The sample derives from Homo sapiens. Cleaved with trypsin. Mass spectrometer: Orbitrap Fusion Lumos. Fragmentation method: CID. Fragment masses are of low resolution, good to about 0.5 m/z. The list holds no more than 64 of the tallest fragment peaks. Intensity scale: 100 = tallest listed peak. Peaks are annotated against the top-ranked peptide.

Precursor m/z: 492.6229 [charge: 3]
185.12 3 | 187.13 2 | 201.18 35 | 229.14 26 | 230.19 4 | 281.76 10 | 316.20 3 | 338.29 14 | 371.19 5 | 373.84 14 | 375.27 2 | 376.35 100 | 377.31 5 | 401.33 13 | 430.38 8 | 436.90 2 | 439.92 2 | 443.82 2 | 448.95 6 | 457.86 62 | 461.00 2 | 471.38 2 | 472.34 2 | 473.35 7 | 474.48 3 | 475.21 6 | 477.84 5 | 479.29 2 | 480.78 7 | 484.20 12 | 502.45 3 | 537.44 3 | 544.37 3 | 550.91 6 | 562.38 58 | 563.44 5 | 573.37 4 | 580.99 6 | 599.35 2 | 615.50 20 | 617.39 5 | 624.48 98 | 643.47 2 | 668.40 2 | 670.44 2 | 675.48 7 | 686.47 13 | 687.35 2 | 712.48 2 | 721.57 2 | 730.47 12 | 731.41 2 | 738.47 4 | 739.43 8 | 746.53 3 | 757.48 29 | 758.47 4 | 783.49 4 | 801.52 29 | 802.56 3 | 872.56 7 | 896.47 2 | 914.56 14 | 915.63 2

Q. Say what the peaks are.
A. 376.35 y1, 562.38 y3, 281.76 y3(2+), 675.48 y4, 338.29 y4(2+), 746.53 y5, 373.84 y5(2+), 430.38 y6(2+), 537.44 y8(2+), 580.99 y9(2+), 624.48 y10(2+), 229.14 b2, 316.20 b3, 617.39 b6, 730.47 b7, 801.52 b8, 401.33 b8(2+), 914.56 b9, 457.86 b9(2+), 550.91 b11(2+), 473.35 y2-H2O, 544.37 y3-H2O, 615.50 y10-H2O(2+), 599.35 b6-H2O, 712.48 b7-H2O, 783.49 b8-H2O, 201.18 a2, 375.27 a4, 377.31 y1 M+1, 474.48 y2-H2O M+1, 563.44 y3 M+1, 731.41 b7 M+1, 802.56 b8 M+1, 915.63 b9 M+1

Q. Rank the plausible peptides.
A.
1. DISSTLIALADK[TMT6plex] | firm

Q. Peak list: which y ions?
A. y1, y3, y4, y5, y6, y8, y9 and y10.